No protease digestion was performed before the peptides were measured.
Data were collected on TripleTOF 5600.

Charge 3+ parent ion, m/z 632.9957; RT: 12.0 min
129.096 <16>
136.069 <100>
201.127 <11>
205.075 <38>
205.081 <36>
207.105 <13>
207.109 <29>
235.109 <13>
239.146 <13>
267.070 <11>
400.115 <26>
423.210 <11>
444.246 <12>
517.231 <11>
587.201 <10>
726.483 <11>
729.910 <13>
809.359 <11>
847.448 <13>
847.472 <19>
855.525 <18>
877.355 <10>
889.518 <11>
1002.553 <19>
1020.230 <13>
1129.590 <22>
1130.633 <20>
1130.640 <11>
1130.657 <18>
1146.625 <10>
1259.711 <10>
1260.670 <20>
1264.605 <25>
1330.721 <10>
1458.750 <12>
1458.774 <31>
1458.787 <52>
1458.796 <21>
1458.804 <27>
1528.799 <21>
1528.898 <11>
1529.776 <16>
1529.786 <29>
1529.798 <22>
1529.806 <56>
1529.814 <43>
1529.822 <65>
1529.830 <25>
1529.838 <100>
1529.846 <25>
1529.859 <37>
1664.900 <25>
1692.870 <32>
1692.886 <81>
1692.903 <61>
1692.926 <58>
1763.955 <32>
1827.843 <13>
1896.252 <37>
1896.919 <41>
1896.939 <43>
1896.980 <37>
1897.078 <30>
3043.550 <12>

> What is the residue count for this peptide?
17 residues in total.

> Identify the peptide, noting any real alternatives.
- LASKRAVEFQEAQAYAD (0.99)

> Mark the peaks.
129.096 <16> n/a
136.069 <100> n/a
201.127 <11> n/a
205.075 <38> n/a
205.081 <36> y(2)+
207.105 <13> n/a
207.109 <29> n/a
235.109 <13> n/a
239.146 <13> n/a
267.070 <11> n/a
400.115 <26> n/a
423.210 <11> n/a
444.246 <12> n/a
517.231 <11> n/a
587.201 <10> n/a
726.483 <11> b(7)+
729.910 <13> b(13)++
809.359 <11> n/a
847.448 <13> n/a
847.472 <19> n/a
855.525 <18> b(8)+
877.355 <10> y(8)-H2O+
889.518 <11> n/a
1002.553 <19> b(9)+
1020.230 <13> n/a
1129.590 <22> n/a
1130.633 <20> b(10)+
1130.640 <11> n/a
1130.657 <18> n/a
1146.625 <10> n/a
1259.711 <10> b(11)+
1260.670 <20> n/a
1264.605 <25> n/a
1330.721 <10> b(12)+
1458.750 <12> n/a
1458.774 <31> b(13)+
1458.787 <52> n/a
1458.796 <21> n/a
1458.804 <27> n/a
1528.799 <21> n/a
1528.898 <11> n/a
1529.776 <16> n/a
1529.786 <29> n/a
1529.798 <22> n/a
1529.806 <56> b(14)+
1529.814 <43> n/a
1529.822 <65> n/a
1529.830 <25> n/a
1529.838 <100> n/a
1529.846 <25> n/a
1529.859 <37> n/a
1664.900 <25> a(15)+
1692.870 <32> b(15)+
1692.886 <81> n/a
1692.903 <61> n/a
1692.926 <58> n/a
1763.955 <32> b(16)+
1827.843 <13> n/a
1896.252 <37> n/a
1896.919 <41> n/a
1896.939 <43> precursor+
1896.980 <37> n/a
1897.078 <30> n/a
3043.550 <12> n/a

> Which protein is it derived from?
Ras-related protein Rab-5C (RAB5C, P51148), residues 138 to 154.

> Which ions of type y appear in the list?
y2.

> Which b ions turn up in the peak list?
b7, b8, b9, b10, b11, b12, b13, b14, b15 and b16.

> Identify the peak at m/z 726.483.
For m/z 726.483, the assignment is b(7)+: the first 7 residues (LASKRAV), charge 1+.